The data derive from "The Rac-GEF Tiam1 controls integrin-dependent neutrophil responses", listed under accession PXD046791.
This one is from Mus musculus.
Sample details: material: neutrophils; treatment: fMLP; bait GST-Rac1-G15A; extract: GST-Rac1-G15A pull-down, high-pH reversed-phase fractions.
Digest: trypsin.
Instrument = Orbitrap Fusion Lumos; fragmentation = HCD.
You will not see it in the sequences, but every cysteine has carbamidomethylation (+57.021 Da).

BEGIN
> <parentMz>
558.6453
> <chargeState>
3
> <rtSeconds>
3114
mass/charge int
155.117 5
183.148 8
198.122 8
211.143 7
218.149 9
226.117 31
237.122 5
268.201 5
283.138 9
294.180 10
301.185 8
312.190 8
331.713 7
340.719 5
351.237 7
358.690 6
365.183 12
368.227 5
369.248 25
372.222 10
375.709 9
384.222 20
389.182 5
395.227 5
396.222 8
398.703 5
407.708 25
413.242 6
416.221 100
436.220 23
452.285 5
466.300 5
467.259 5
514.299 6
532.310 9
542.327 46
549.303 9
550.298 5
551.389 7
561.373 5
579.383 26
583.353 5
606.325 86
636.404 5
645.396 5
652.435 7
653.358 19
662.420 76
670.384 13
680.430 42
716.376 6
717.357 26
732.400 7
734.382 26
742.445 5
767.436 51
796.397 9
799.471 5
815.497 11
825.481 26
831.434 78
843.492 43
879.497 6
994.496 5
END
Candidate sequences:
- (+26.02)-KLTPITYPQGLAM(+15.99)AK (confidence 90%)
Modified residues: an acetaldehyde adduct on the N-terminus and oxidation on M13
Monoisotopic mass: 1672.9222 Da
Bonds covered: 13 of 14
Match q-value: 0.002
Source protein: Ras-related C3 botulinum toxin substrate 1 (Rac1, P63001)
What each peak is:
y2	218.149
y3	365.183
y4	436.220
y5	549.303
y6	606.325
y7	734.382
y8	831.434
y8++	416.221
y9	994.496
b1	155.117
b2	268.201
b3	369.248
b4	466.300
b5	579.383
b6	680.430
b6++	340.719
b7	843.492
y3-CH4SO	301.185
y4-CH4SO	372.222
y6-CH4SO	542.327
y7-CH4SO	670.384
y7-NH3	717.357
y8-CH4SO	767.436
y8-CH4SO++	384.222
y8-NH3++	407.708
b3-H2O	351.237
b5-H2O	561.373
b6-H2O	662.420
b6-H2O++	331.713
b7-H2O	825.481
b7-H2O++	413.242
a5	551.389
a6	652.435
a7	815.497
internal PI-CO	183.148
internal PQ-CO	198.122
internal PI	211.143
internal PQ	226.117
internal PQG	283.138
internal LTP-H2O	294.180
internal LTP	312.190
internal YPQ	389.182
internal PQGL	396.222
internal PQGLA	467.259